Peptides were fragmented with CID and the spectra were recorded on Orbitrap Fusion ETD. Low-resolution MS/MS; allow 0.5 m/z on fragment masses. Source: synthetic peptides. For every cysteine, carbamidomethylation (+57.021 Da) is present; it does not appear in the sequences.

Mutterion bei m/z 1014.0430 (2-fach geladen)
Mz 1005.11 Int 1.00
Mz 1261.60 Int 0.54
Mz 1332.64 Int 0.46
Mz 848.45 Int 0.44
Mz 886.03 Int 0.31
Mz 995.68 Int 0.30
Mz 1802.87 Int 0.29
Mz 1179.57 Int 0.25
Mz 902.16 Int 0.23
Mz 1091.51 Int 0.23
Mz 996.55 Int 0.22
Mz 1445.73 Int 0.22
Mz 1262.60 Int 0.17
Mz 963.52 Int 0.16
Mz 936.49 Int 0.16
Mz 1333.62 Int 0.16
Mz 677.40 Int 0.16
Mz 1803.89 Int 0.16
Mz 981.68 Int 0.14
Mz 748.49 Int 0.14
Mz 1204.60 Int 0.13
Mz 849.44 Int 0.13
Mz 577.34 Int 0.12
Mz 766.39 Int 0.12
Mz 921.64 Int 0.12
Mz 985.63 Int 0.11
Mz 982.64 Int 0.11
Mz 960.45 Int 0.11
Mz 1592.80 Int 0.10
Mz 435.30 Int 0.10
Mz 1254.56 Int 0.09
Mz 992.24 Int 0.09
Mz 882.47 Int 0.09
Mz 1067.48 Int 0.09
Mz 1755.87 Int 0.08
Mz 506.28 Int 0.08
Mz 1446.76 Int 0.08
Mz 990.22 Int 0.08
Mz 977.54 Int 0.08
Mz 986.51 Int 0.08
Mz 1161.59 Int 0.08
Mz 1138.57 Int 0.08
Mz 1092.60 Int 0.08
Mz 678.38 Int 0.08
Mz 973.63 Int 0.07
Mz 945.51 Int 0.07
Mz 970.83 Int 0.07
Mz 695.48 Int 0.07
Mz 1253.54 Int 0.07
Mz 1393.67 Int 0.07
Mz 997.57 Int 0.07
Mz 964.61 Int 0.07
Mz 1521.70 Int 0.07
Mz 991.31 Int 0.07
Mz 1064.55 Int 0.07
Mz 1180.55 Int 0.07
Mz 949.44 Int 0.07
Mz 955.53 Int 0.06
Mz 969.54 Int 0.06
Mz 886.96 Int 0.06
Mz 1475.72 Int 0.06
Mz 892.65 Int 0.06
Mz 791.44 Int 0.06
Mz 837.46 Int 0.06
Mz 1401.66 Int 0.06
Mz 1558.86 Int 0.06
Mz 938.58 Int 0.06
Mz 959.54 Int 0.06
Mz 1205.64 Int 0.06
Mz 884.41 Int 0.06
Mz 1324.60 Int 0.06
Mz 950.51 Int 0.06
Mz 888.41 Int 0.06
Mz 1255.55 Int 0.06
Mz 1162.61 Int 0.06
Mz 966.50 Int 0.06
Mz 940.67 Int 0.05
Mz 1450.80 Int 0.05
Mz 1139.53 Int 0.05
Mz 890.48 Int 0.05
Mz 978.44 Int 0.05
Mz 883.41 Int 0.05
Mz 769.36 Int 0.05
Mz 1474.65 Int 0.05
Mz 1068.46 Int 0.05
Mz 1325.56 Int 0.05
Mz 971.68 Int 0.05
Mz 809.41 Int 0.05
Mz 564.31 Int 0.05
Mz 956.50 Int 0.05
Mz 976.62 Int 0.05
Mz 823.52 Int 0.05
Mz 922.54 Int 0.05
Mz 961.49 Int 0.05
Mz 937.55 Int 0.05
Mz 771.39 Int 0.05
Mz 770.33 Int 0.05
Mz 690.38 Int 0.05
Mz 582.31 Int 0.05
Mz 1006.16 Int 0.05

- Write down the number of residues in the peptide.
  Length: 19 residues.

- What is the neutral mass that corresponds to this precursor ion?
  The value is 2026.071 Da, the product of (m/z − 1.00728) and 2.

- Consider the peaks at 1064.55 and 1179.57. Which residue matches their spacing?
  The spacing comes out at 115.02. That corresponds to aspartate (D), residue mass 115.03.

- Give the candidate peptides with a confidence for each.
  - SPFHLLAGLQDGTLAAYPR (high, 99%)

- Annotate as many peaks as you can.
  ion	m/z
y3	435.30
y4	506.28
y5	577.34
y6	690.38
y7	791.44
y8	848.45
y9	963.52
y10	1091.51
y11	1204.60
y12	1261.60
y13	1332.64
y14	1445.73
y15	1558.86
b5	582.31
b6	695.48
b7	766.39
b8	823.52
b9	936.49
b10	1064.55
b11	1179.57
b14	1450.80
b15	1521.70
b16	1592.80
b17	1755.87
y9-H2O	945.51
b5-H2O	564.31
b6-H2O	677.40
b7-H2O	748.49
b11-H2O	1161.59
prec-H2O^2	1005.11
b6-H2O M+1	678.38
y8 M+1	849.44
b9 M+1	937.55
y9 M+1	964.61
y10 M+1	1092.60
b11 M+1	1180.55
y11 M+1	1205.64
y12 M+1	1262.60
y13 M+1	1333.62
y14 M+1	1446.76

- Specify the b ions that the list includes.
  b5, b6, b7, b8, b9, b10, b11, b14, b15, b16 and b17.

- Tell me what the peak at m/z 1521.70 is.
  For m/z 1521.70, the assignment is b15: the first 15 residues (SPFHLLAGLQDGTLA), charge 1+.